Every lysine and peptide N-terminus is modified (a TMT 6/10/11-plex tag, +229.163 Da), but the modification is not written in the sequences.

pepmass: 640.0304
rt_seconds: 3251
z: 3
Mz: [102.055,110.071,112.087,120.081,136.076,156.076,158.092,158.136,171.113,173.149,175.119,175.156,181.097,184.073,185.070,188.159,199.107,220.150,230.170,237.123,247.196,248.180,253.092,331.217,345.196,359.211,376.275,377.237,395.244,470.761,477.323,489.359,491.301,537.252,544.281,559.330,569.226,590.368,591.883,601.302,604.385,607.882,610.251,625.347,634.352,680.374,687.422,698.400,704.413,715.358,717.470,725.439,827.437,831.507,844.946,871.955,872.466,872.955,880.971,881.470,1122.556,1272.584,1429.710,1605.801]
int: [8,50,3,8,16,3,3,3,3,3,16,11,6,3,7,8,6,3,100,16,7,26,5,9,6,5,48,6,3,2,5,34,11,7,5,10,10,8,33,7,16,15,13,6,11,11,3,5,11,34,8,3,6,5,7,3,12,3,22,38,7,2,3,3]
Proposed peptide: TLN[Deamidated]RENENIDLK
Confidence: 0.98
Elemental formula: C76[13C]8H142N20[15N]2O28
Calculated mass: 1917.0573 Da
Precursor mass error: +6.3 ppm
Backbone bonds with an ion: 7 of 11
From protein: 26S proteasome regulatory subunit RPN6 (PF3D7_1402300, Q8IM66)
Position in protein: 411-422
Taxon: Plasmodium falciparum
Interpreted peaks: cleaved tag at 230.170; y1 at 376.275; y2 at 489.359; b10^2+ at 715.358; y3 at 604.385; y9^2+ at 680.374; precursor-17^3+ at 634.352; b3 at 559.330; b1 at 331.217; E immonium at 102.055; y4 at 717.470; b8^2+ at 601.302; b5-17 at 827.437; b4-17 at 698.400; b7^2+ at 544.281; y5 at 831.507; R-17 immonium at 112.087; b10 at 1429.710

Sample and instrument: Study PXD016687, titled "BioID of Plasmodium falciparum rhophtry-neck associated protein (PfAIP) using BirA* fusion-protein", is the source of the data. Biological source: Plasmodium falciparum. Schizont-stage infected erythrocytes purified, lysed; streptavidin pull-down of biotinylated proteins, on-bead trypsin digestion, TMT6plex labelling and pooling; nanoLC C18 (HSS T3), Q Exactive Plus, positive DDA. Sample details: material: schizont-infected erythrocytes; genotype: PfAIP-2xFKBP-GFP with mCherry-FRB-BirA* ligase; extract: streptavidin enrichment of biotinylated proteins; method: TMT labelling, nanoLC-MS/MS Q Exactive Plus, positive DDA; mixed samples: rapalog-treated and untreated. The sample was digested using trypsin.